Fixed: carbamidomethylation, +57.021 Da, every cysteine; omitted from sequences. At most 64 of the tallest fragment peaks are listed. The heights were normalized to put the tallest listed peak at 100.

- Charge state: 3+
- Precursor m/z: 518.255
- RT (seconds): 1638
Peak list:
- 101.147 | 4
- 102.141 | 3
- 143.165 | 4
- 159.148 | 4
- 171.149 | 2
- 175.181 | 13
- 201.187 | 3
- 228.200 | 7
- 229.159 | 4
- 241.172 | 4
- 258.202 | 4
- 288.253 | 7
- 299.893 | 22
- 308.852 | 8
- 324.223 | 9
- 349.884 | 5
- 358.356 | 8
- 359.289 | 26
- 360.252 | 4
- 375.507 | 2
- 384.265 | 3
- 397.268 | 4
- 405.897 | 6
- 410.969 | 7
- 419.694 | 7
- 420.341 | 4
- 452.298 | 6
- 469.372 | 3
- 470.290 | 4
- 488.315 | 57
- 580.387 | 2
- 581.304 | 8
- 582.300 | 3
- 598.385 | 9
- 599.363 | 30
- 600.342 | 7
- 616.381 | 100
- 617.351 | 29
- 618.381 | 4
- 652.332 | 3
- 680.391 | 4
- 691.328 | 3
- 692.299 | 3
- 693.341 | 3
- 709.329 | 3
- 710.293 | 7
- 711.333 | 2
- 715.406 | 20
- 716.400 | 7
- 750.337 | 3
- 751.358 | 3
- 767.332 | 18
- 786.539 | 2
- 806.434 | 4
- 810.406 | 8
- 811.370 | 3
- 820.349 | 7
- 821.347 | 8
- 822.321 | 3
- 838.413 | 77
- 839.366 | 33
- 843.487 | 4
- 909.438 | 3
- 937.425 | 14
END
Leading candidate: WHQEEGAVQEALR
Confidence in the match: strong
Modifications: none
Ion assignments:
- 710.293: b5
- 715.406: y6
- 820.349: b7-H2O
- 937.425: b8

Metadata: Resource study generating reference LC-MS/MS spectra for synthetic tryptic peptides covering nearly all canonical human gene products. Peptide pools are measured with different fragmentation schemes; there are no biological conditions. Recorded for this sample: run type: standard. The spectra were recorded with HCD fragmentation. Sample: chemically synthesised peptides.